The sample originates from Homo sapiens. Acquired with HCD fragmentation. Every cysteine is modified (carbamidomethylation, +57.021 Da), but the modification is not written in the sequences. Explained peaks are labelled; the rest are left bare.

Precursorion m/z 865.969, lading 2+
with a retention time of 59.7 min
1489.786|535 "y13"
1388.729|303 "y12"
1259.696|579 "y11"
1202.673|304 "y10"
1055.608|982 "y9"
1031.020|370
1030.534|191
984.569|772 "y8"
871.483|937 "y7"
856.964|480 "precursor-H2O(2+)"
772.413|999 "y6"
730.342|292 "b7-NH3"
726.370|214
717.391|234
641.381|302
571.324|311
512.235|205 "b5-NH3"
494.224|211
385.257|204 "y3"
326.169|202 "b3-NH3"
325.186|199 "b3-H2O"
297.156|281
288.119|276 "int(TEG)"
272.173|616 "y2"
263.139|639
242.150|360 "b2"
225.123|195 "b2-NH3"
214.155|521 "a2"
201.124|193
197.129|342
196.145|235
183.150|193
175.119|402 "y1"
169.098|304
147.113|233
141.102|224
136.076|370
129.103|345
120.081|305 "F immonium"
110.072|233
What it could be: {"QLTEGFALVMQQLPR": "99%"}
Mods: none
Monoisotopic mass: 1729.9185 Da
Bond coverage: 11 of 14
Source protein: Cytoplasmic dynein 2 intermediate chain 2 (DYNC2I2, Q96EX3)
Location: 307-321
Protein's organism: Homo sapiens
Neutral mass: 1729.923 Da